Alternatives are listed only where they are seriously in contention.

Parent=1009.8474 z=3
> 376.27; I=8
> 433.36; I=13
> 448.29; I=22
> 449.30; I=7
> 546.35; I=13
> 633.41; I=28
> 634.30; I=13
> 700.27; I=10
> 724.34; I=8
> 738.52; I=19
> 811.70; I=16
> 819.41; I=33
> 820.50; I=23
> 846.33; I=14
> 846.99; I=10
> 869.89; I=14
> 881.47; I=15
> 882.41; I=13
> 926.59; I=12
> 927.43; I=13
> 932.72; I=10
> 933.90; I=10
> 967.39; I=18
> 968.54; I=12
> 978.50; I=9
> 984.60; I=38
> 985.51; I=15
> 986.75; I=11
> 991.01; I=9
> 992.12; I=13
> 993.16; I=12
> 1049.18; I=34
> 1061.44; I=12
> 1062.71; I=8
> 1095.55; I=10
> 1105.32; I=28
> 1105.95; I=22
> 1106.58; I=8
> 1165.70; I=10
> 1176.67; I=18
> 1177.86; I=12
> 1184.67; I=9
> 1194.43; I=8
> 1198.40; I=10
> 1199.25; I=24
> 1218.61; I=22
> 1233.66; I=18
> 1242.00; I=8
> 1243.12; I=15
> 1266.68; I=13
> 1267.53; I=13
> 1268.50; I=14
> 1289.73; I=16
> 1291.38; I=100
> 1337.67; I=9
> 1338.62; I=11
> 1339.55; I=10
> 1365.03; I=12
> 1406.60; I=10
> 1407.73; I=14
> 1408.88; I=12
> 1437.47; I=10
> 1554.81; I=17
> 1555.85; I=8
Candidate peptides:
1. (+229.16)-AFPPGPGIQGDAHFDDDELWSLGK(+229.16) (prob. 99%)
Chemical formula: C133[13C]8H205N31[15N]2O41
Calculated mass: 3026.5180 Da
Precursor mass error: +0.8 ppm
Bond coverage: 12 of 23
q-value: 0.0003
Protein: Matrix metalloproteinase-9 (MMP9, P14780)
Observed mass: 3026.520 Da
Ion assignments: [(376.27, "y1+"), (433.36, "y2+"), (546.35, "y3+"), (633.41, "y4+"), (819.41, "y5+"), (932.72, "y6+"), (1176.67, "y8+"), (1406.60, "y10+"), (881.47, "y13++"), (967.39, "y15++"), (448.29, "b2+"), (1266.68, "b11+"), (1337.67, "b12+"), (811.70, "b14++"), (926.59, "b16++"), (1105.32, "b19++"), (1198.40, "b20++"), (449.30, "b2+ isotope"), (634.30, "y4+ isotope"), (1177.86, "y8+ isotope")]

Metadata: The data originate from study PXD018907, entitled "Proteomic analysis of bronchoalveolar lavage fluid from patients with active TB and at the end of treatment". Sample source (organism): Homo sapiens. Exploratory study of the host proteome in bronchoalveolar lavage fluid supernatant from tuberculosis patients, comparing active pretreatment TB cases with clinically cured patients at the end of standard 6-month therapy (one of whom later relapsed). All ten patient samples were multiplexed in a single TMT 10-plex set and fractionated into 10 fractions before LC-MS. Conditions of this sample: material: bronchoalveolar lavage fluid supernatant; mixed groups: active TB pretreatment and end of treatment in one TMT set; extract: albumin and IgG depleted, C18 StageTip fractionated peptides; fraction: fraction 5. Proteins were cut into peptides with trypsin. Spectra were recorded on Orbitrap Fusion Lumos using CID fragmentation. The fragment scans are low resolution (about ±0.5 m/z).